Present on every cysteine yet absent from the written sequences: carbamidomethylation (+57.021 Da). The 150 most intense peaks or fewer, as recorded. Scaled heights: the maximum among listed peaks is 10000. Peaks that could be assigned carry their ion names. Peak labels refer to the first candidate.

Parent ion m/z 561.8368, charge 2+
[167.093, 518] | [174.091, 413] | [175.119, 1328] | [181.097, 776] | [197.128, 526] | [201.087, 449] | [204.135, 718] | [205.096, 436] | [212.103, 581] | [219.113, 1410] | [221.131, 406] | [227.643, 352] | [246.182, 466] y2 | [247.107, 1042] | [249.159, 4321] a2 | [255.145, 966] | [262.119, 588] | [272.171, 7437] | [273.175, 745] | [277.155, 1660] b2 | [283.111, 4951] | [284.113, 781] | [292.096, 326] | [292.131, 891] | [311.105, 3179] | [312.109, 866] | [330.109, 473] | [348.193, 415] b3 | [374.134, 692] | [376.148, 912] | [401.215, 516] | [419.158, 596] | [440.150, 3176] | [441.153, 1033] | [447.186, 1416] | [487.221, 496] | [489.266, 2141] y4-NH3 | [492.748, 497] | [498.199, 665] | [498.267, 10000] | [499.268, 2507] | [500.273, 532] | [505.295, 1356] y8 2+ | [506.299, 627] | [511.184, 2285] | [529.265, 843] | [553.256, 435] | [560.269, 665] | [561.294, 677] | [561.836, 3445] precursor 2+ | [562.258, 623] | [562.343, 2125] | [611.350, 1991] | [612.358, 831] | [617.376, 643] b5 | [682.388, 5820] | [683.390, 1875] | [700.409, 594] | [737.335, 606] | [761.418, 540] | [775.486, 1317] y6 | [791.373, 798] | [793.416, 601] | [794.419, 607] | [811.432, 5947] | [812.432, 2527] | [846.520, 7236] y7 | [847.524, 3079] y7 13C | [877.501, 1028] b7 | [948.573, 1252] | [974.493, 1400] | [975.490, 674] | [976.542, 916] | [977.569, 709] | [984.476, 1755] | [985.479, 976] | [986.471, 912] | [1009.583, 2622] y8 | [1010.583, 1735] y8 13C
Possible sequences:
1) LYALRPYVK - 98%
Modifications: none
Matched intensity: 25%
Cleavages seen: 5 of 8
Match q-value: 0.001
Protein: Histidine--tRNA ligase (hisS, O66522)
Protein positions: 95-103
Protein's organism: Aquifex aeolicus
Neutral mass: 1121.659 Da
Another precursor seems to contribute: M(ox)YEAIPEPR, charge 2, m/z 561.27; its peaks: y1 175.119, y2 272.171, b2 311.105, y3 401.215, b3 440.150, y4 498.267, b4 511.184, y5 611.350, y6 682.388, y7 811.432, y8 974.493

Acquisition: Species of origin: Aquifex aeolicus. The sample: strain: VF5; material: cells; medium: SME mineral medium with H2/CO2 and thiosulfate; time: late exponential phase; extract: soluble fraction. Protein digestion was performed with trypsin. MS/MS on Q Exactive, fragmentation by HCD.